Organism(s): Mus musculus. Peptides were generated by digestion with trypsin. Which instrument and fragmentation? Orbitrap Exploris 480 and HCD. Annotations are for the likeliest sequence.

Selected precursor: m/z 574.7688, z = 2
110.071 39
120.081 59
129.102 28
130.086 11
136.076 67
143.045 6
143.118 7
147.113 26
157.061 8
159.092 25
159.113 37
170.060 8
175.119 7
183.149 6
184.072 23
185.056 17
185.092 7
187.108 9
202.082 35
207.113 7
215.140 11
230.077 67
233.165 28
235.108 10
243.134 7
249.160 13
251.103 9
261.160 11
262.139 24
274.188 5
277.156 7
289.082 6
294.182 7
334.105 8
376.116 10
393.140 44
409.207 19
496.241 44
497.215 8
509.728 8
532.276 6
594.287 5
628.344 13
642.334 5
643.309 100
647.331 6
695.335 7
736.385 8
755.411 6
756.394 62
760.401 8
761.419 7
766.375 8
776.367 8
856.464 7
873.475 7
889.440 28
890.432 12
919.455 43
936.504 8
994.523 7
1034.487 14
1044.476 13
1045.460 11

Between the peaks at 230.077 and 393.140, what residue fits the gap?
It works out to 163.063, which fits tyrosine (Y) (residue mass 163.063).

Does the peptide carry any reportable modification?
Negative.

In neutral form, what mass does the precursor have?
Using (m/z − 1.00728) × 2, the mass is 1147.523 Da.

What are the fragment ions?
120.081 [imm F] | 129.102 [y(1)-H2O] | 130.086 [y(1)-NH3] | 136.076 [imm Y] | 147.113 [y(1)] | 202.082 [a(2)] | 207.113 [FS-CO internal] | 230.077 [b(2)] | 233.165 [IF-CO internal] | 235.108 [FS internal] | 249.160 [YI-CO internal] | 261.160 [IF internal] | 262.139 [y(2)] | 277.156 [YI internal] | 376.116 [b(3)-NH3] | 393.140 [b(3)] | 409.207 [y(3)] | 496.241 [y(4)] | 643.309 [y(5)] | 756.394 [y(6)] | 919.455 [y(7)] | 1034.487 [y(8)]

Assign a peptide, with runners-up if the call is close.
NDYIFSFDK
Assignment confidence: 99%

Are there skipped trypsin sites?
No missed cleavages.

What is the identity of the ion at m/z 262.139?
The ion at m/z 262.139 is y(2), corresponding to the last 2 residues (DK), charge 1+.

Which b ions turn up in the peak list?
b2 and b3.

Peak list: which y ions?
y1, y2, y3, y4, y5, y6, y7 and y8.